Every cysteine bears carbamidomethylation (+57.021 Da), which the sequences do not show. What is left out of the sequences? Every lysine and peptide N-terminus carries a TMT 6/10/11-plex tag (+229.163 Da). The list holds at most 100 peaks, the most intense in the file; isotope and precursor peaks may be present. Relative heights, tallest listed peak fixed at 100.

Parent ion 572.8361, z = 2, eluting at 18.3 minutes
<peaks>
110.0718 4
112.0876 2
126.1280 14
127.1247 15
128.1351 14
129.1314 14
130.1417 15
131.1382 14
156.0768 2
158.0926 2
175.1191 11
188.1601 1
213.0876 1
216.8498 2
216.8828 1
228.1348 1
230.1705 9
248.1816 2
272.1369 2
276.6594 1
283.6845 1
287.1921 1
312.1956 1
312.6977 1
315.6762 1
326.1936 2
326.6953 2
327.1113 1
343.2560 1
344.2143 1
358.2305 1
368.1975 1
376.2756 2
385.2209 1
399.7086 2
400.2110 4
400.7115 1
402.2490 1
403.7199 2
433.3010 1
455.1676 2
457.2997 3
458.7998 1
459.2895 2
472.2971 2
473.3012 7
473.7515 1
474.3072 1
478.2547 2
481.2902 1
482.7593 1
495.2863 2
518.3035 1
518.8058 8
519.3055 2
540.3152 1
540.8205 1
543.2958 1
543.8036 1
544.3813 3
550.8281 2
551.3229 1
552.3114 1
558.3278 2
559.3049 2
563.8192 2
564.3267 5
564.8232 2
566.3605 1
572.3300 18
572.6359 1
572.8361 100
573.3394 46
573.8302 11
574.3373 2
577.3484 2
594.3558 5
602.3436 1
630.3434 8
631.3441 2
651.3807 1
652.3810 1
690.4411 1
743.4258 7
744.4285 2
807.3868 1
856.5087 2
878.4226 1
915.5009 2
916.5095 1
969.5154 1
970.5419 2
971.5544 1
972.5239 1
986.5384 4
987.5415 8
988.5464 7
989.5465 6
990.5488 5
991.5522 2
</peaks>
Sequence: GGNTAILNR, very high
Mods: only the fixed ones
Chemical formula: C45[13C]4H86N15[15N]O15
Theoretical neutral mass: 1143.6563 Da
Intensity explained: 63%
Backbone bonds with an ion: 7 of 8
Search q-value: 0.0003
Organism: Rattus norvegicus
Precursor neutral mass: 1143.658 Da
Order not shown by the fragments: N3-T4
Fragment annotation: 175.12 y1+, 402.25 y3+, 287.19 b1+, 344.21 b2+, 559.30 b4+, 630.34 b5+, 743.43 b6+, 856.51 b7+, 970.54 b8+, 158.09 y1-NH3+, 272.14 y2-NH3+, 385.22 y3-NH3+, 602.34 a5+, 564.33 precursor-NH3++, 572.84 precursor++, 112.09 R-NH3 immonium, 230.17 cleaved tag, 126.13 reporter, 127.12 reporter, 128.14 reporter, 129.13 reporter, 130.14 reporter, 131.14 reporter, 564.82 precursor-NH3++ M+1, 573.34 precursor++ M+1, 631.34 b5+ M+1, 744.43 b6+ M+1

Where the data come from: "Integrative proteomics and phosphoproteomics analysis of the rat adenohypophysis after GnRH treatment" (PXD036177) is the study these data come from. Source organism: Rattus norvegicus. The sample: material: adenohypophysis; multiplexed conditions: negative control and GnRH (gonadorelin) treated. Protease: trypsin. Fragment spectra were generated by HCD and measured on Q Exactive HF.